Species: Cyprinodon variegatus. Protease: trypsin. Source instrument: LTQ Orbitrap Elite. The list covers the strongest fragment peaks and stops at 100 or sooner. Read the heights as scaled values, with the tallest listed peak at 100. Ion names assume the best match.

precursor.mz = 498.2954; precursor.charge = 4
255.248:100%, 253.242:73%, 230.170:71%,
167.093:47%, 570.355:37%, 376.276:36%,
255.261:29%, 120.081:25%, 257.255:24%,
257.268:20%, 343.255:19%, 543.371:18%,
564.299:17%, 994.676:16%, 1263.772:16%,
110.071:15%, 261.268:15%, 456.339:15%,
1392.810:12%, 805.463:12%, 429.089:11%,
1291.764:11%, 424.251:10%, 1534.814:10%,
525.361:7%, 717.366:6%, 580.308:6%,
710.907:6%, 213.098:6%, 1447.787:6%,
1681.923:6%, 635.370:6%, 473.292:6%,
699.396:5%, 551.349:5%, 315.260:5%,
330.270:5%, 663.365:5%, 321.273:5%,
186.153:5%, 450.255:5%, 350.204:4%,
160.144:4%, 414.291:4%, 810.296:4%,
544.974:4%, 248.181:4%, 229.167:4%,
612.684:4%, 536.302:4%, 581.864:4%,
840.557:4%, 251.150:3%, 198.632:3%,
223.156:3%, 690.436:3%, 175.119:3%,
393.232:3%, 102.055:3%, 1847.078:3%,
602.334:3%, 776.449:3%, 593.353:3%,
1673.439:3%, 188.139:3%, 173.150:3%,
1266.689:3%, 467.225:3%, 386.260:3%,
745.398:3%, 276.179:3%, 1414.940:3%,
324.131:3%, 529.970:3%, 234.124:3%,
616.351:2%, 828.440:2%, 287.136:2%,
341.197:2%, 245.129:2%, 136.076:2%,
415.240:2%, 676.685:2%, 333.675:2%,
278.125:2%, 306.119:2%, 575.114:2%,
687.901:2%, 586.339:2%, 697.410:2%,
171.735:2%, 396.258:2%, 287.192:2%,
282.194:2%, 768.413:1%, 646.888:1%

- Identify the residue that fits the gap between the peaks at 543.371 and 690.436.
  Observed difference: 147.065. Matching residue: phenylalanine (F). Residue mass: 147.068.

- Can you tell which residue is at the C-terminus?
  K, that is, lysine.

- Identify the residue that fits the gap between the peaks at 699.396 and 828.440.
  Difference 129.044, in line with glutamate (E) (residue mass 129.043).

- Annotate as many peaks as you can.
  {"imm(E)": 102.055, "imm(H)": 110.071, "imm(F)": 120.081, "intact tag": 230.170, "a1": 315.260, "y3-H2O 2+": 341.197, "b1": 343.255, "y3 2+": 350.204, "y1": 376.276, "b2": 456.339, "b3-H2O": 525.361, "b3": 543.371, "y2": 570.355, "b6 2+": 581.864, "y5 2+": 593.353, "int DK[TMT6plex]E": 602.334, "int K[TMT6plex]EE": 616.351, "b4": 690.436, "y3": 699.396, "b8 2+": 710.907, "b5": 805.463, "y4": 828.440, "a7": 1263.772, "b7": 1291.764, "y7": 1447.787, "y8": 1534.814}

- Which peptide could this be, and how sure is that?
  [TMT6plex]-LLSFDK[TMT6plex]EEH[Carbamidomethyl]K[TMT6plex] [probable, 90%]

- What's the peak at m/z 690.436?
  The ion at m/z 690.436 is b4, corresponding to the first 4 residues (LLSF), charge 1+.

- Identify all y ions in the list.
  y1, y2, y3, y4, y5, y7 and y8.

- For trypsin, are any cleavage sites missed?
  It contains 1, located after K6.